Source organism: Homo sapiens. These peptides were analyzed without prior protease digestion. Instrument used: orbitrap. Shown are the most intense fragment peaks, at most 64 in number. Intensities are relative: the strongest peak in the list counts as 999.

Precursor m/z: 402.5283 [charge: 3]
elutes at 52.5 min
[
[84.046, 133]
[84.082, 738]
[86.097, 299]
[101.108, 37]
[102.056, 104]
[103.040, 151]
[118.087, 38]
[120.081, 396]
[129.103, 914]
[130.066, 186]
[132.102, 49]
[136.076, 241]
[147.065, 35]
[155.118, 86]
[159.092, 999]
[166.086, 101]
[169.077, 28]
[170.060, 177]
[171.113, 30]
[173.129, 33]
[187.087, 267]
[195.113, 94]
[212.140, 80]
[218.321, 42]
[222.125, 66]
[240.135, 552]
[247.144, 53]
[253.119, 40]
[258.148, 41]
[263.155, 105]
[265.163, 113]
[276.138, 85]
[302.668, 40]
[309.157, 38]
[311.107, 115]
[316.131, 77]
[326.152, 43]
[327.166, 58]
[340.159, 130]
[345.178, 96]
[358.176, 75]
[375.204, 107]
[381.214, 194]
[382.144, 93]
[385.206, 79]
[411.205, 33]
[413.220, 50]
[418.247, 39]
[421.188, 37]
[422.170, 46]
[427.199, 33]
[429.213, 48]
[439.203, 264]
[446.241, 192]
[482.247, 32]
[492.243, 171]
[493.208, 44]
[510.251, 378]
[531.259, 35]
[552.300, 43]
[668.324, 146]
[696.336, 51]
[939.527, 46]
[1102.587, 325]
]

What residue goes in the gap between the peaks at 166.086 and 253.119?
gap=87.033; residue=serine (S); residue mass=87.032

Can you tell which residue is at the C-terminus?
F (phenylalanine).

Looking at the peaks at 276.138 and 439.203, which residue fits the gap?
Gap of 163.065 observed, consistent with residue mass 163.063 for tyrosine (Y).

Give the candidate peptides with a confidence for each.
KM(ox)YAWEKSF (0.99)

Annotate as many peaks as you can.
84.046 -> immonium E-H2O, 84.082 -> immonium K-NH3, 101.108 -> a1, 102.056 -> immonium E, 120.081 -> immonium F, 136.076 -> immonium Y, 159.092 -> immonium W, 166.086 -> y1, 212.140 -> b2-CH4SO, 253.119 -> y2, 276.138 -> b2, 327.166 -> internal EKS-H2O, 340.159 -> y5-NH3^2, 345.178 -> internal EKS, 375.204 -> b3-CH4SO, 381.214 -> y3, 382.144 -> internal M(ox)YA, 411.205 -> a3, 421.188 -> b3-H2O, 422.170 -> b3-NH3, 439.203 -> b3, 446.241 -> b4-CH4SO, 492.243 -> y4-H2O, 493.208 -> b4-NH3, 510.251 -> y4, 531.259 -> internal WEKS, 696.336 -> y5

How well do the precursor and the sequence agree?
Error +3.6 ppm vs. calculated m/z 402.5268.

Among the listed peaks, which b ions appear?
b2 and b3.

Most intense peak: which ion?
The ion at m/z 159.092 is immonium W, corresponding to the immonium ion of tryptophan.